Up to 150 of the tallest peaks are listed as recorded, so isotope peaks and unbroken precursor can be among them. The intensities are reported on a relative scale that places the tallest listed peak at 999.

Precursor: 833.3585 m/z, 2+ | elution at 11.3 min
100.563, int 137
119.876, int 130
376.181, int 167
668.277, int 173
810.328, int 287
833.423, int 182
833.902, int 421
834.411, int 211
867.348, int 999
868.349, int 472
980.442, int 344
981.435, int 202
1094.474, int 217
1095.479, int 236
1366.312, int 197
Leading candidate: ATNGNNNLGGDDFDNK
Conf.: fairly confident
Modified residues: none
Elemental formula: C66H100N22O29
Calculated monoisotopic mass: 1664.7027 Da
Backbone bonds with an ion: 5 of 15
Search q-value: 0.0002
Protein match: Chaperone protein DnaK (dnaK, A0A4P9CEY8)
Protein's organism: Eubacterium maltosivorans
Residues whose order the peaks leave open: A1-N6, G10-F13, D14-K16
Fragment matches:
376.181 → y3
810.328 → y7
867.348 → y8
980.442 → y9
1094.474 → y10
668.277 → b7-H2O
868.349 → y8+i
1095.479 → y10+i

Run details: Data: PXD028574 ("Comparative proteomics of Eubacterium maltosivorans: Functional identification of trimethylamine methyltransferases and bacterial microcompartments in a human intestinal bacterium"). The analysed material came from Eubacterium maltosivorans. Sample conditions: material: cells; medium: basal medium with 2.5 g/L peptone and 2.5 g/L yeast extract; time: late exponential phase. Proteolytic enzyme: trypsin. Instrument = Orbitrap Exploris 480; fragmentation = HCD.